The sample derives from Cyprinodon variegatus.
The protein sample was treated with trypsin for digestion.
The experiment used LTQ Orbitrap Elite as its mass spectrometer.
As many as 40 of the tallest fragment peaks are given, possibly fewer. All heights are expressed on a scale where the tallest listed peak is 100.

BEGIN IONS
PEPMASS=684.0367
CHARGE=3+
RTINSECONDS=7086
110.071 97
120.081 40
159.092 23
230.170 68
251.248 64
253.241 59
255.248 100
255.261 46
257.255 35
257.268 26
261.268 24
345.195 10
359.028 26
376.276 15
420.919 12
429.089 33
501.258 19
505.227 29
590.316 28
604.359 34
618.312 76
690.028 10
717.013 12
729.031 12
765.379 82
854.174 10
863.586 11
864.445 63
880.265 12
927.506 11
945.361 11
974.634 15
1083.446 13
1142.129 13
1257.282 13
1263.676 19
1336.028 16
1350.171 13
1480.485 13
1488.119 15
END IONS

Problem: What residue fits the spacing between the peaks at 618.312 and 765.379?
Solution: Between the peaks lies a gap of 147.067, matching phenylalanine (F), for which the residue mass is 147.068.

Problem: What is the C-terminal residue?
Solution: Lysine, K.

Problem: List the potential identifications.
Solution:
- [TMT6plex]-DC[Carbamidomethyl]IFVHAGGFIGGNK[TMT6plex] | confident, 99%

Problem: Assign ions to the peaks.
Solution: 110.071 = Imm-H, 120.081 = Imm-F, 230.170 = tag ion, 345.195 = b1, 376.276 = y1, 501.258 = b6^2, 505.227 = b2, 590.316 = a3, 604.359 = y4, 618.312 = b3, 765.379 = b4, 864.445 = b5

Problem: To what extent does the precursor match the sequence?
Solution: Expected m/z 684.0363; deviation +0.5 ppm.

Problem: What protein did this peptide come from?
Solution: MYG1 exonuclease (A0A3Q2CRR2), residues 358 to 372; the same sequence is also encoded elsewhere (other genes: 1).

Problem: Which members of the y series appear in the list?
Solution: y1 and y4.

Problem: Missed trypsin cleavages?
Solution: Missed sites: 0.